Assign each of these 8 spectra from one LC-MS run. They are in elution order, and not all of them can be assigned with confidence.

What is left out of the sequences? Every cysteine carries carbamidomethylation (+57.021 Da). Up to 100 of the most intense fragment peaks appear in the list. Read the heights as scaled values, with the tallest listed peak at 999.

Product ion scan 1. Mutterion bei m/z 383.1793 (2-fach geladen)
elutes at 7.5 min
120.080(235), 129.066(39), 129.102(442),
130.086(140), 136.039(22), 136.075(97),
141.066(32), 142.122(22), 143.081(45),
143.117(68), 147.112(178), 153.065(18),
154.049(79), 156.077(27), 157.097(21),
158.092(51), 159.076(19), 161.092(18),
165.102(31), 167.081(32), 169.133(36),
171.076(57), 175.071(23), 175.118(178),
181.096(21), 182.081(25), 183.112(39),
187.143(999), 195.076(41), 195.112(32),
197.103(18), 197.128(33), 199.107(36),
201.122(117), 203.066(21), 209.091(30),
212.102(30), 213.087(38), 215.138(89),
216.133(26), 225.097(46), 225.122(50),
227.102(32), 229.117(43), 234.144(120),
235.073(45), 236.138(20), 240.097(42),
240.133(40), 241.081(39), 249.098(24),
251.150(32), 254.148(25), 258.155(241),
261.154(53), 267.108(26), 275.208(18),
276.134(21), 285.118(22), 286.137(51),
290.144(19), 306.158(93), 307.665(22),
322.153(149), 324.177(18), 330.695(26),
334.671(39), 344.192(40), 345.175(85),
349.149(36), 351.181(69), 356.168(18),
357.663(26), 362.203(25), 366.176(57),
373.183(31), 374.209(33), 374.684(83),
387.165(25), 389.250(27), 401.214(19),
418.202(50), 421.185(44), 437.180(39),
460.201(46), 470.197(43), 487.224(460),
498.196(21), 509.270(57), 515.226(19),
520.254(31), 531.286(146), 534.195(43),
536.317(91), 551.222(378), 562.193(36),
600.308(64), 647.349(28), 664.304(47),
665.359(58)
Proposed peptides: no reliable match

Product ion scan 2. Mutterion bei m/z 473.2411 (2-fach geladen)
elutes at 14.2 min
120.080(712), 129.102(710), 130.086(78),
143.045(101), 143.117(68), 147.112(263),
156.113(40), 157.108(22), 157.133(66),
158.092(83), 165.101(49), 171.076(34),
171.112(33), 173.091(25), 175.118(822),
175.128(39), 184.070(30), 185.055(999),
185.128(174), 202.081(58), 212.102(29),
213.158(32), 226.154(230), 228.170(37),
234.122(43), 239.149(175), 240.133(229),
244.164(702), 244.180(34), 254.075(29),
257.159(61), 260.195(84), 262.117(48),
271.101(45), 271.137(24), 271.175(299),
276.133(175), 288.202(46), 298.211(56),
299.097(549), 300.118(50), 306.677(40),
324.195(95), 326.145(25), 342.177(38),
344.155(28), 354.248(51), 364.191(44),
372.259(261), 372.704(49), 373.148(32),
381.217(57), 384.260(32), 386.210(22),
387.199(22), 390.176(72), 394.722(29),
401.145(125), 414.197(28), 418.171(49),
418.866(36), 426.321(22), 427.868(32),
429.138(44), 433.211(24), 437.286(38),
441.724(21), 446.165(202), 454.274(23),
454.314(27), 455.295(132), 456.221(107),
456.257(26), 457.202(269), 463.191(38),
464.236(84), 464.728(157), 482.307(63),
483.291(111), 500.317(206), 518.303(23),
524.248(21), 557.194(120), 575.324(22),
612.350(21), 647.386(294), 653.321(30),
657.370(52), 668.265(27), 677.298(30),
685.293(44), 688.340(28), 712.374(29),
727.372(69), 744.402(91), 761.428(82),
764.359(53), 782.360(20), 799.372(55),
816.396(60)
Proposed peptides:
- SNN(-17.03)FQKPK [0.55]
- SN(-17.03)NFQKPK [0.15]
Explained peaks under the best match: 147.11 (y1+), 244.16 (y2+), 372.26 (y3+), 500.32 (y4+), 647.39 (y5+), 324.20 (y5++), 744.40 (y6+), 372.70 (y6++), 202.08 (b2+), 299.10 (b3+), 446.17 (b4+), 799.37 (b7+), 129.10 (y1-H2O+), 130.09 (y1-NH3+), 226.15 (y2-H2O+), 354.25 (y3-H2O+), 482.31 (y4-H2O+), 483.29 (y4-NH3+), 727.37 (y6-NH3+), 364.19 (y6-NH3++), 184.07 (b2-H2O+), 185.06 (b2-NH3+), 429.14 (b4-NH3+), 557.19 (b5-NH3+), 685.29 (b6-NH3+), 271.10 (a3+), 418.17 (a4+), 464.24 (parent-H2O++), 464.73 (parent-NH3++), 257.16 (internal QK), 276.13 (internal FQ), 373.15 (internal N(-17.03)FQ), 120.08 (immonium F)

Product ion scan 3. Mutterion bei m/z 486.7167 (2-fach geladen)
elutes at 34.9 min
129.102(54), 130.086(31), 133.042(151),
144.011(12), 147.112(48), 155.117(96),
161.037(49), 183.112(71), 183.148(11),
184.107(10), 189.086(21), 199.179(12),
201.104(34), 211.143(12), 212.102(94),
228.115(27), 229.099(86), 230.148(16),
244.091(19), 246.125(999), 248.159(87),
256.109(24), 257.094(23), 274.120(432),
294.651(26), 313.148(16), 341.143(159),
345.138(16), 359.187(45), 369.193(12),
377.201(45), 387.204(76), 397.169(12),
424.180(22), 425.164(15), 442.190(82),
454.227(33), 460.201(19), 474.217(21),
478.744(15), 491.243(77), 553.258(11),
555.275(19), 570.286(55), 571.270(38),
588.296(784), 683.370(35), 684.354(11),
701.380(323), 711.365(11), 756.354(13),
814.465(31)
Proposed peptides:
- SEPSDFYK [0.30]
Explained peaks: 147.11 (y1+), 756.35 (y6+), 129.10 (y1-H2O+), 130.09 (y1-NH3+), 189.09 (a2+)

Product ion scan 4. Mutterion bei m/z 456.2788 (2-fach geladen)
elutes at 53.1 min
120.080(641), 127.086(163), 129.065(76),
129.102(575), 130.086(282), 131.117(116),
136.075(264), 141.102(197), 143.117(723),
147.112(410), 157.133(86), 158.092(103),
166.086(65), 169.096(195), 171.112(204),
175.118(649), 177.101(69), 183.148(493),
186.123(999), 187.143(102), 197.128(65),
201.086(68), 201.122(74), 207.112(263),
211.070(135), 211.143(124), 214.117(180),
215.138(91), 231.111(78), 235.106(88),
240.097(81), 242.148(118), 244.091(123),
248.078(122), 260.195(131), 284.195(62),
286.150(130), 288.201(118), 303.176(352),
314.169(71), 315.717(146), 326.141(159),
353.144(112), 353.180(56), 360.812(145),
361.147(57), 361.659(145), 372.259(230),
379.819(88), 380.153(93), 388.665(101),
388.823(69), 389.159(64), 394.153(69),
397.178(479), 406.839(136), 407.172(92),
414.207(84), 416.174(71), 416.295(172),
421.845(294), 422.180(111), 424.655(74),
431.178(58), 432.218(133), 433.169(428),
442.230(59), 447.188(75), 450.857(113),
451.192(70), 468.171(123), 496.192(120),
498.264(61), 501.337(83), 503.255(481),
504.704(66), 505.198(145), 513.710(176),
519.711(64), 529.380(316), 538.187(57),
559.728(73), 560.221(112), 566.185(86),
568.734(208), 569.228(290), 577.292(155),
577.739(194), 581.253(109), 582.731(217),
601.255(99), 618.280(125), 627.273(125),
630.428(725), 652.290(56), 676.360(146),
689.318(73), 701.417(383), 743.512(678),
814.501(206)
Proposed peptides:
- PLAELQLK [0.70]
Explained peaks: 147.11 (y1+), 260.20 (y2+), 501.34 (y4+), 701.42 (y6+), 814.50 (y7+), 211.14 (b2+), 129.10 (y1-H2O+), 130.09 (y1-NH3+), 183.15 (a2+)

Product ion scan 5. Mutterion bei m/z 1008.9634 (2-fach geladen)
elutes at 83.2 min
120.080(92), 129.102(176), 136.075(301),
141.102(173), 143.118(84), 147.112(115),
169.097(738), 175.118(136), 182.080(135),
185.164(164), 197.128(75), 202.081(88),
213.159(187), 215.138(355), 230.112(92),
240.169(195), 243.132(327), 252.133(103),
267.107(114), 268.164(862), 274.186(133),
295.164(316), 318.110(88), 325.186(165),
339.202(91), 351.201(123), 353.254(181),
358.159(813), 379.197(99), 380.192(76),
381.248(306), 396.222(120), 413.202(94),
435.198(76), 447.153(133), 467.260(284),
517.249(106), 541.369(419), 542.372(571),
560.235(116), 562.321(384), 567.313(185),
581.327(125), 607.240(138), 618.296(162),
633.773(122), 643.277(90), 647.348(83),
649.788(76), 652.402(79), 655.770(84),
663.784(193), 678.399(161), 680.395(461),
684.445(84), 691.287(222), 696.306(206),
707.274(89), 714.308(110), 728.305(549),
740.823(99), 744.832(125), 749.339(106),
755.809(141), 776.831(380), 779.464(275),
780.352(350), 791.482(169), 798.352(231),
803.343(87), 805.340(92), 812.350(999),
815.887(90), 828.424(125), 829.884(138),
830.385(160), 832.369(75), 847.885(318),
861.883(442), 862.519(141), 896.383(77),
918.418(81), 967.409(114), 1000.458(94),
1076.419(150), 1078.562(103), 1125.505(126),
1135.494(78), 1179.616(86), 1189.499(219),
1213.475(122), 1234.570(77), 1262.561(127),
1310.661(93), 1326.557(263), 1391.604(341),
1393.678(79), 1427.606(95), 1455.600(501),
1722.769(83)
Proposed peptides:
- IEDMAM(+15.99)MTHLHEPAVLY [0.95]
Mods: oxidation on M6; Order not fixed by the main ion series: I1-E2, M4-A5
Explained peaks: 182.08 (y1+), 295.16 (y2+), 562.32 (y5+), 828.42 (y7+), 1078.56 (y9+), 1179.62 (y10+), 1310.66 (y11+), 830.39 (y14++), 243.13 (b2+), 358.16 (b3+), 560.24 (b5+), 707.27 (b6+), 1076.42 (b9+), 1189.50 (b10+), 1326.56 (b11+), 663.78 (b11++), 1455.60 (b12+), 728.31 (b12++), 776.83 (b13++), 812.35 (b14++), 1722.77 (b15+), 861.88 (b15++), 918.42 (b16++), 643.28 (b6-CH4SO+), 1125.51 (b10-CH4SO+), 1262.56 (b11-CH4SO+), 1391.60 (b12-CH4SO+), 803.34 (b14-H2O++), 215.14 (a2+), 1427.61 (a12+), 268.16 (internal PAV), 318.11 (internal DMA), 380.19 (internal LHE), 381.25 (internal PAVL), 435.20 (internal HEPA), 447.15 (internal EDMA), 517.25 (internal HLHE), 136.08 (immonium Y)

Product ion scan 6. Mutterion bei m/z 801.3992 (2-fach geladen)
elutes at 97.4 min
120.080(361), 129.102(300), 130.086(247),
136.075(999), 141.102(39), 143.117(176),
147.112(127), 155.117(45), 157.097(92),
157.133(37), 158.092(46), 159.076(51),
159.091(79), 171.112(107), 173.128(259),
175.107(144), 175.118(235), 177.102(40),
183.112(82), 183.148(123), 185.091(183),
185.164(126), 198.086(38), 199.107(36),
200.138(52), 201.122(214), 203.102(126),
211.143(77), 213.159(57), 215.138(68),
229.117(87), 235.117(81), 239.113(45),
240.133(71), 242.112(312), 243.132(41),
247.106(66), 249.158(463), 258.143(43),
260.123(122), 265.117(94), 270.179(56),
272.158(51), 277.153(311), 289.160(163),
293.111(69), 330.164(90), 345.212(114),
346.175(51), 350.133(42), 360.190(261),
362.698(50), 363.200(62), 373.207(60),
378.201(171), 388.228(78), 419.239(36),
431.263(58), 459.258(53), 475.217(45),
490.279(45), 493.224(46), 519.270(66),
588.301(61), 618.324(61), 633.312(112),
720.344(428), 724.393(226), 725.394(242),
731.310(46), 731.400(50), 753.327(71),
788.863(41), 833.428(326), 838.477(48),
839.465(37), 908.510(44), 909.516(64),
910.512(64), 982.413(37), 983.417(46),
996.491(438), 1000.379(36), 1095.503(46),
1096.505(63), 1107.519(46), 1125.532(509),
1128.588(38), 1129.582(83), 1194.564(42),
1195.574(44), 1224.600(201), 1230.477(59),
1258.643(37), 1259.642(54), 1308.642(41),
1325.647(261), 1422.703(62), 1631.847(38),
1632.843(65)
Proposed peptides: no peptide assigned

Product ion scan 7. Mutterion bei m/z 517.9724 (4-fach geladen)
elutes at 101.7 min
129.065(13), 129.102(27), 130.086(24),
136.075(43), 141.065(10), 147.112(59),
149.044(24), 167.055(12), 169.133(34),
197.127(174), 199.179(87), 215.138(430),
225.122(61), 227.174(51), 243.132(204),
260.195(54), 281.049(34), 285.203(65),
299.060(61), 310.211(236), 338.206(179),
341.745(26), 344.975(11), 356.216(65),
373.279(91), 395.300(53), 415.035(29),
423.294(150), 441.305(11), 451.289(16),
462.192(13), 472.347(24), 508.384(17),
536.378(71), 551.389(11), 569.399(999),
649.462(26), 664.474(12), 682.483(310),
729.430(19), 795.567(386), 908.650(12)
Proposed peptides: no peptide assigned

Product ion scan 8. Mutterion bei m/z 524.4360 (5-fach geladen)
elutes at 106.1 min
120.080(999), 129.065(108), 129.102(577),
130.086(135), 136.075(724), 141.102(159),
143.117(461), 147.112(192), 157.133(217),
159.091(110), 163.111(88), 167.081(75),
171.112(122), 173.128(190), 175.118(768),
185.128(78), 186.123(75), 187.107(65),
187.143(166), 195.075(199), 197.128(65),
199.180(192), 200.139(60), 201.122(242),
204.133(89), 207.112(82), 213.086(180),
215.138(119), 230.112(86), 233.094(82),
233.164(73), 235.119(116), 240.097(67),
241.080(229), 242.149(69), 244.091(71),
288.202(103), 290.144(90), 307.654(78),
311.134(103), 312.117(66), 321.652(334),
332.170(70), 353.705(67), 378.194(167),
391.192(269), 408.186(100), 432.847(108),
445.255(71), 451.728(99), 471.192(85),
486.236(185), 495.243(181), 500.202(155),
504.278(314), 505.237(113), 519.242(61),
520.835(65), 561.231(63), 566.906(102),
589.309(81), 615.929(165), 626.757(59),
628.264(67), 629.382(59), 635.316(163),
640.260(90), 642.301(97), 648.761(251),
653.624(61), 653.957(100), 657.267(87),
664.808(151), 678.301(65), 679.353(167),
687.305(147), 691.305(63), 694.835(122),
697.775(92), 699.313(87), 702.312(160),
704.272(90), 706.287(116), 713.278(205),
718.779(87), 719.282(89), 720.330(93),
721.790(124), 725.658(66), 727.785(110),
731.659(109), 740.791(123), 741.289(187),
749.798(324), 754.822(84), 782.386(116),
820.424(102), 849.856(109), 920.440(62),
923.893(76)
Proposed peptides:
- QEAPPHIFSISDNAYQFMLTDR, carrying a calcium ion in place of two protons (+37.947 Da) at an undetermined site [0.90]
Explained peaks: 175.12 (y1+), 290.14 (y2+), 391.19 (y3+), 504.28 (y4+), 635.32 (y5+), 782.39 (y6+), 706.29 (y11++), 749.80 (y12++), 849.86 (y14++), 699.31 (y17+++), 731.66 (y18+++), 697.78 (y11-NH3++), 740.79 (y12-H2O++), 741.29 (y12-NH3++), 240.10 (b2-H2O+), 241.08 (b2-NH3+), 311.13 (b3-H2O+), 312.12 (b3-NH3+), 408.19 (b4-H2O+), 505.24 (b5-H2O+), 642.30 (b6-H2O+), 321.65 (b6-H2O++), 378.19 (b7-H2O++), 451.73 (b8-H2O++), 495.24 (b9-H2O++), 230.11 (a2+), 520.84 (parent-H2O^5), 173.13 (internal SI-CO), 187.14 (internal LT-CO), 197.13 (internal LT-H2O), 201.12 (internal SI), 215.14 (internal LT), 235.12 (internal PH), 332.17 (internal PPH), 445.26 (internal PPHI), 679.35 (internal PPHIFS), 120.08 (immonium F), 136.08 (immonium Y)

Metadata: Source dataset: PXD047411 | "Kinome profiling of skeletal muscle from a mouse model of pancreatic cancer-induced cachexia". Taxon: Mus musculus. Recorded for this sample: strain: C57BL/6J; material: quadriceps muscle; extract: multiplexed kinase inhibitor bead enrichment. The protease used was trypsin. The spectra come from Q Exactive HF, and fragmentation was by HCD.